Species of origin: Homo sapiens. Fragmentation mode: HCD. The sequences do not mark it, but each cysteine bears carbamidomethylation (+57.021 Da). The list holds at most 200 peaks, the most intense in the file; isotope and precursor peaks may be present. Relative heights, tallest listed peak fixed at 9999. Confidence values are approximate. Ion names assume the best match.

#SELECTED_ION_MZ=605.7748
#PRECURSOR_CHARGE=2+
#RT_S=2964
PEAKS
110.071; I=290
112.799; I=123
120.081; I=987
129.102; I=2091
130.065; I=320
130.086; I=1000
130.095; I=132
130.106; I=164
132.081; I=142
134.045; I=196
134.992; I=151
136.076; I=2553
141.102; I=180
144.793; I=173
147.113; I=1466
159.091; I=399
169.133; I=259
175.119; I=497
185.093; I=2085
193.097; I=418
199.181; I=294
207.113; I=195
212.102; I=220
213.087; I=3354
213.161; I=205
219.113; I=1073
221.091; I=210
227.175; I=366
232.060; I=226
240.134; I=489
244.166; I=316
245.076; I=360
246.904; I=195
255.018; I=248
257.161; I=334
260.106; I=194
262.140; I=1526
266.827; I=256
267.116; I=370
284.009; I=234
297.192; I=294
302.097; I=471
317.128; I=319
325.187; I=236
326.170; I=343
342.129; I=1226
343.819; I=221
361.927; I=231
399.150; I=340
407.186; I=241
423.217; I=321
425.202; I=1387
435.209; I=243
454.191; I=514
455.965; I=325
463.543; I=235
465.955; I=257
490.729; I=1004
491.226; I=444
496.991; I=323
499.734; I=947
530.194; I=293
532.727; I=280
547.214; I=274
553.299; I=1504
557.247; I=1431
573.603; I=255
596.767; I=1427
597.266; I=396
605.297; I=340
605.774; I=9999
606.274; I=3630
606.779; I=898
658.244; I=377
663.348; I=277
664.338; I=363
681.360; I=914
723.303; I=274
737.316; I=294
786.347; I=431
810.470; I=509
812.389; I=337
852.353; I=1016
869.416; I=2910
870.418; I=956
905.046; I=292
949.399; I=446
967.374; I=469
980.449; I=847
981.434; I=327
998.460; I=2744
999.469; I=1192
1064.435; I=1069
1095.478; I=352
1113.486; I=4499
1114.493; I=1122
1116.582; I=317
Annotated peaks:
m/z 129.10: y1-H2O+
m/z 130.09: y1-NH3+
m/z 136.08: immonium Y
m/z 147.11: y1+
m/z 185.09: a2+
m/z 213.09: b2+
m/z 245.08: int. DE
m/z 257.16: int. QK
m/z 260.11: int. MQ
m/z 262.14: y2+
m/z 302.10: int. DEG
m/z 317.13: int. GMQ
m/z 342.13: b3+
m/z 399.15: b4+
m/z 425.20: y3+
m/z 435.21: y7++
m/z 490.73: y8-H2O++
m/z 491.23: y8-H2O++ 13C
m/z 499.73: y8++
m/z 530.19: b5+
m/z 553.30: y4+
m/z 557.25: y9++
m/z 596.77: prec-H2O++
m/z 597.27: prec-H2O++ 13C
m/z 605.77: prec++
m/z 606.27: prec++ 13C
m/z 606.78: prec++ 13C2
m/z 658.24: b6+
m/z 663.35: y5-H2O+
m/z 681.36: y5+
m/z 786.35: b7+
m/z 812.39: y6+
m/z 869.42: y7+
m/z 870.42: y7+ 13C
m/z 949.40: b8+
m/z 980.45: y8-H2O+
m/z 981.43: y8-NH3+
m/z 998.46: y8+
m/z 999.47: y8+ 13C
m/z 1064.44: b9+
m/z 1095.48: y9-H2O+
m/z 1113.49: y9+
m/z 1114.49: y9+ 13C
Peptide: PDEGMQKYDK [high, 99%]
Chemical formula: C51H79N13O19S | Error: +1.2 ppm | Bond coverage: 9 of 9 | Protein match: SEC14-like protein 3 (SEC14L3, Q9UDX4) | Location: 386-395 | Protein's organism: Homo sapiens | Precursor neutral mass: 1209.535 Da